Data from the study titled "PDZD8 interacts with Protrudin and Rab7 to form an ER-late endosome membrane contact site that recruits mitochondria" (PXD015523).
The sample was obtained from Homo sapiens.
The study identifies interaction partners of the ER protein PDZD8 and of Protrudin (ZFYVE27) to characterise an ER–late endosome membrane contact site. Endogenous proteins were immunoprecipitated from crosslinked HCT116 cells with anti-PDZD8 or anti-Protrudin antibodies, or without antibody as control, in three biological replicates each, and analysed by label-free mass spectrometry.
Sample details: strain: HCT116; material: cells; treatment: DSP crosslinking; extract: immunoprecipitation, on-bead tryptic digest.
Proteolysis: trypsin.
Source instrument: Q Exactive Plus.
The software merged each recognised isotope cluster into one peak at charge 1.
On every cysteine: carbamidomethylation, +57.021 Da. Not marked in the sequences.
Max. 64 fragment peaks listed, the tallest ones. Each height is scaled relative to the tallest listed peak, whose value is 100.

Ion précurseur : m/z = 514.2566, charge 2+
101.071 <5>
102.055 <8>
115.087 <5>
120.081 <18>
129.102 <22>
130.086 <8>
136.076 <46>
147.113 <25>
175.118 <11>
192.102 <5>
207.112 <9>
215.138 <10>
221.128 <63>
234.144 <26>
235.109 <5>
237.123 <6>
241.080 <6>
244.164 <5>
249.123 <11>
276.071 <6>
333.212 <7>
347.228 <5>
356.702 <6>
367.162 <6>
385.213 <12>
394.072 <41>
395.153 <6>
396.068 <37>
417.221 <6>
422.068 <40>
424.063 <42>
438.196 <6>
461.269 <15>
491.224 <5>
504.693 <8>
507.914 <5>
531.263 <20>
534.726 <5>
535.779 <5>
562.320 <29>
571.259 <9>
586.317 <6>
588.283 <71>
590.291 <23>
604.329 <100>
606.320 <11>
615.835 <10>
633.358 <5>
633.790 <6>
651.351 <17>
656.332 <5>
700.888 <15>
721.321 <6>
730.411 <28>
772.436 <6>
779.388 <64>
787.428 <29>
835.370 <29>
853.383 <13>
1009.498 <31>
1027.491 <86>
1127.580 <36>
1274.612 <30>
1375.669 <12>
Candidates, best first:
- (pyro)-QEGPATQVSK (prob. 99%)
Modified residues: cyclisation to pyroglutamate on the N-terminus | Formula: C43H70N12O17 | Theoretical neutral mass: 1026.4982 Da | Precursor error: +0.4 ppm | Explained intensity: 19% | Backbone bonds with an ion: 8 of 9 | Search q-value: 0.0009 | From protein: Treacle protein (TCOF1, Q13428) | Location: 1055-1064 | Residues the ladder does not order: Q1-E2
What each peak is:
imm(Q) 101.071
imm(E) 102.055
y1-H2O 129.102
y1-NH3 130.086
y1 147.113
y2 234.144
b2 241.080
y3 333.212
y7-H2O^2 356.702
a4 367.162
y8-H2O^2 385.213
b4 395.153
y4 461.269
y5 562.320
y6 633.358
y7 730.411
y8 787.428